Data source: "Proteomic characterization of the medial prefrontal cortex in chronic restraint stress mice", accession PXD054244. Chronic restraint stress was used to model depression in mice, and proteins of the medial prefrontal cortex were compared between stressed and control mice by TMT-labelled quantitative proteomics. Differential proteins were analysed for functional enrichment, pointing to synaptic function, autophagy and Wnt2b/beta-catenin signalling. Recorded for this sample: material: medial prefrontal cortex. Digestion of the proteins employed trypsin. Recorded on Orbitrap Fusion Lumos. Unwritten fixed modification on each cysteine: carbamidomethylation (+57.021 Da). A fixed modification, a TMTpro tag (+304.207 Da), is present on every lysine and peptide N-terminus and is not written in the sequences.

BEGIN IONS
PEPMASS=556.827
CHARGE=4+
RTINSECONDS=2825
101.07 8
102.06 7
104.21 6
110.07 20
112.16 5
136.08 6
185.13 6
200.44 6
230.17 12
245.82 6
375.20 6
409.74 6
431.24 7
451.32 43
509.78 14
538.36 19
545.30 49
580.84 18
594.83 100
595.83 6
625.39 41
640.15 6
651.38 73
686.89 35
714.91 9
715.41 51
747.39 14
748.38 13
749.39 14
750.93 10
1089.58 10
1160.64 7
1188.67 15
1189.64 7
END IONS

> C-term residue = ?
Lysine (K).

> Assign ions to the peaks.
594.83,b8^2
651.38,b9^2
715.41,b11^2
545.30,b7^2
451.32,y1
625.39,y3
686.89,b10^2
538.36,y2
1188.67,b8
509.78,b6^2
750.93,b12^2
1089.58,b7
102.06,immonium E
409.74,b4^2
185.13,LA internal

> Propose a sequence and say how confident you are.
1. LREDAEAVLAGAVSSK 99%

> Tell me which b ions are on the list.
b4, b6, b7, b8, b9, b10, b11 and b12.

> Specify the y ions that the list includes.
y1, y2 and y3.

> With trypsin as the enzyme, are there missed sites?
missed=1; after R2.